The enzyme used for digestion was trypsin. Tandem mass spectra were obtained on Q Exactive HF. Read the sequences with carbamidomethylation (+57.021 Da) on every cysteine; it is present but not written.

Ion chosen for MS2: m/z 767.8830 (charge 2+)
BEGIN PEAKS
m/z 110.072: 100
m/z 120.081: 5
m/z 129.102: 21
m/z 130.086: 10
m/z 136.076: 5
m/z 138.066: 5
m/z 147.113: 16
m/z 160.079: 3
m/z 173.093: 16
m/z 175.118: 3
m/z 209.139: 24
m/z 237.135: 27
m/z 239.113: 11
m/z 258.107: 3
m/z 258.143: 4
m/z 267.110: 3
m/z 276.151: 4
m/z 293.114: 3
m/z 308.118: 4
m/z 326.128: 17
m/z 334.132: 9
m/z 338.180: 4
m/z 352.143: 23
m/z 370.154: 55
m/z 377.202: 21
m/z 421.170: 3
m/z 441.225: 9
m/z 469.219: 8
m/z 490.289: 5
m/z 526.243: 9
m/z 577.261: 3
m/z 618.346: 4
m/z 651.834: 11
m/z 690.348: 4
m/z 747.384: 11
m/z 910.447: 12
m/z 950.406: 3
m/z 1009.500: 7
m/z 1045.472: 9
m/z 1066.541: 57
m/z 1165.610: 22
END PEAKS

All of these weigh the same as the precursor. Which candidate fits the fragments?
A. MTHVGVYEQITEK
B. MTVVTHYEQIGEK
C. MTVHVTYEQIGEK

It's A: MTHVGVYEQITEK.

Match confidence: near certain
Fragment ions: y1 at 147.113, y2 at 276.151, y3 at 377.202, y4 at 490.289, y5 at 618.346, y6 at 747.384, y7 at 910.447, y8 at 1009.500, y9 at 1066.541, y10 at 1165.610, y11++ at 651.834, b3 at 370.154, b4 at 469.219, b5 at 526.243, b9 at 1045.472, y1-H2O at 129.102, y1-NH3 at 130.086, y2-H2O at 258.143, b3-H2O at 352.143, a4 at 441.225, int. HV-CO at 209.139, int. HV at 237.135, int. TH at 239.113, int. EQ at 258.107, int. YE at 293.114, int. THV at 338.180, int. YEQ at 421.170, immonium H at 110.072, immonium Y at 136.076